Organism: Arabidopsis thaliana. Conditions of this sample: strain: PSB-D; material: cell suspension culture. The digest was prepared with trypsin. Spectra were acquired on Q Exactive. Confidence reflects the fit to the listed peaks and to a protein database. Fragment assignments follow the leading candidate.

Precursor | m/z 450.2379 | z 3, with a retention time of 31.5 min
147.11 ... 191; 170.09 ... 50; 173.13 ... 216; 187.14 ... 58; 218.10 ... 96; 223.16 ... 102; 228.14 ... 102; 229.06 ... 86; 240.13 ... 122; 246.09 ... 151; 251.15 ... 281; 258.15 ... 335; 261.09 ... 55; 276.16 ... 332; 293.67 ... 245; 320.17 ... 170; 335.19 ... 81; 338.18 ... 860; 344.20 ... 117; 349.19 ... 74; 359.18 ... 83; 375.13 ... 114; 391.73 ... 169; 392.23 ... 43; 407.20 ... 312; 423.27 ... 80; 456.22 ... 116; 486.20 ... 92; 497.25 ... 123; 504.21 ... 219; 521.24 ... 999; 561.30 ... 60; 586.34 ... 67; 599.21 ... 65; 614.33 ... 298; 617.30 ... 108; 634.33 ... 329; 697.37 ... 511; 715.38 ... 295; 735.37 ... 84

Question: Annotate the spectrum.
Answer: y_1 at 147.11; y_2 at 276.16; y_3 at 407.20; y_4 at 521.24; y_5 at 634.33; y_6 at 735.37; b_3 at 338.18; b_5 at 614.33; b_6 at 715.38; y_2-H2O at 258.15; y_4-NH3 at 504.21; y_5-NH3 at 617.30; y_8-H2O²⁺ at 497.25; b_3-H2O at 320.17; b_6-H2O at 697.37; b_6-H2O²⁺ at 349.19; a_2 at 173.13; int(NM-CO) at 218.10; int(LH-CO) at 223.16; int(LN) at 228.14; int(NM) at 246.09; int(LH) at 251.15; int(ME) at 261.09; int(LNM) at 359.18; int(NME) at 375.13

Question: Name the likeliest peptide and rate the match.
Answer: SLHLYTLNMEK
Assignment confidence: 90%

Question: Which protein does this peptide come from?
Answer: Methylenetetrahydrofolate reductase (NADH) 2 (MTHFR2, O80585), residues 281 to 291; it is shared, with other genes numbering 3.

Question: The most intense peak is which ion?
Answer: At m/z 521.24 the ion is y_4, which denotes the last 4 residues (NMEK), charge 1+.

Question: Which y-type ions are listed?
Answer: y1, y2, y3, y4, y5 and y6.

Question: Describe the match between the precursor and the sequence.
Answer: The calculated m/z comes out at 450.2358, for an error of +4.6 ppm.